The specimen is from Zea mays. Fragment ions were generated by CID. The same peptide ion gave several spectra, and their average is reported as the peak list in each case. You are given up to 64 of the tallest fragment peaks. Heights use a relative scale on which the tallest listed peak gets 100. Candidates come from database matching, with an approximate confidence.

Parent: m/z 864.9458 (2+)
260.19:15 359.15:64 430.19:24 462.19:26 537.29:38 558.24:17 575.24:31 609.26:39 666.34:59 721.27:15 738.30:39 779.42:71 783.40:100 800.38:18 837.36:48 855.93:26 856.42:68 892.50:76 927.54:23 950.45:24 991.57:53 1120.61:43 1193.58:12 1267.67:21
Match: YPSNFEVLLENYIK
How sure: firm, 99%
Other candidates: none
Modified residues: none | Molecular formula: C82H121N17O24 | Backbone bonds with an ion: 9 of 13
Annotated peaks:
260.19 y2
537.29 y4
666.34 y5
779.42 y6
892.50 y7
991.57 y8
1120.61 y9
1267.67 y10
783.40 y13(2+)
462.19 b4
609.26 b5
738.30 b6
837.36 b7
950.45 b8
721.27 b6-NH3
855.93 precursor-H2O(2+)
856.42 precursor-NH3(2+)
575.24 internal PSNFE